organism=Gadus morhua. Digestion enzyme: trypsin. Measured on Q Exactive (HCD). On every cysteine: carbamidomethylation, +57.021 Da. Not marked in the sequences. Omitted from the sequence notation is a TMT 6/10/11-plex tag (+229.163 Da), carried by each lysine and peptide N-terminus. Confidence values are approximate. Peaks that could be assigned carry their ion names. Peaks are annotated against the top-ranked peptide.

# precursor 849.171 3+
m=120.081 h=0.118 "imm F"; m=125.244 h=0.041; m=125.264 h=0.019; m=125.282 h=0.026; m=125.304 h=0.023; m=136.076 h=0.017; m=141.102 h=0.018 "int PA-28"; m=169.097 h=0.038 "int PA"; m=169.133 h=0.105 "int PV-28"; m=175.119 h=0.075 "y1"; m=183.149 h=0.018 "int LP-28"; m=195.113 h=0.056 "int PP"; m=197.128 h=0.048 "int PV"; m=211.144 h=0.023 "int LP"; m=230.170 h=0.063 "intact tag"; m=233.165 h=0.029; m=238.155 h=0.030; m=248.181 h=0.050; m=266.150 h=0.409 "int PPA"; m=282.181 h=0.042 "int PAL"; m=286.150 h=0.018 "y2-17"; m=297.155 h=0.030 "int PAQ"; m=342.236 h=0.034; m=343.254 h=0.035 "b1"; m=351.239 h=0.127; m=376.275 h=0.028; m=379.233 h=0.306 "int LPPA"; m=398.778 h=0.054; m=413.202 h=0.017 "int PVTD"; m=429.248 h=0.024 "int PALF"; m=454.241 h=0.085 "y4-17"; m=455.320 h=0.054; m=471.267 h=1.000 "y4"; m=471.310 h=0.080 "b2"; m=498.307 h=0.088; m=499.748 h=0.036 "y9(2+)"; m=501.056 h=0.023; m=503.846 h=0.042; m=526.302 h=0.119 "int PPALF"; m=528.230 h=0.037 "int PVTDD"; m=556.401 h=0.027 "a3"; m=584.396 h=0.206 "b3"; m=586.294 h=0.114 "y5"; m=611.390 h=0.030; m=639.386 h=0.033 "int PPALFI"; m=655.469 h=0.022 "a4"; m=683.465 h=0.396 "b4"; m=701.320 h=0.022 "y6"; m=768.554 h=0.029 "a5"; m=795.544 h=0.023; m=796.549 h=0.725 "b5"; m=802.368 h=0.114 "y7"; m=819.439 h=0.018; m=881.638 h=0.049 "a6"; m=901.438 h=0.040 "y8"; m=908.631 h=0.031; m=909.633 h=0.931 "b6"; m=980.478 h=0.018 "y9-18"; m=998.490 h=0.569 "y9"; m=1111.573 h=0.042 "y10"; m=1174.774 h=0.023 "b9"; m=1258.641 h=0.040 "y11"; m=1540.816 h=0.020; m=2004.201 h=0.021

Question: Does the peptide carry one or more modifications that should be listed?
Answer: No.

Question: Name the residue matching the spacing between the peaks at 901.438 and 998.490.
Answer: Taking the difference yields 97.052, in agreement with proline (P), residue mass 97.053.

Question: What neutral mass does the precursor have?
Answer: It comes to 2544.491 Da, via (m/z − 1.00728) × 3.

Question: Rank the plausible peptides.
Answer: LQLVLLPPALFIPVTDDPAQR
Confidence: 0.99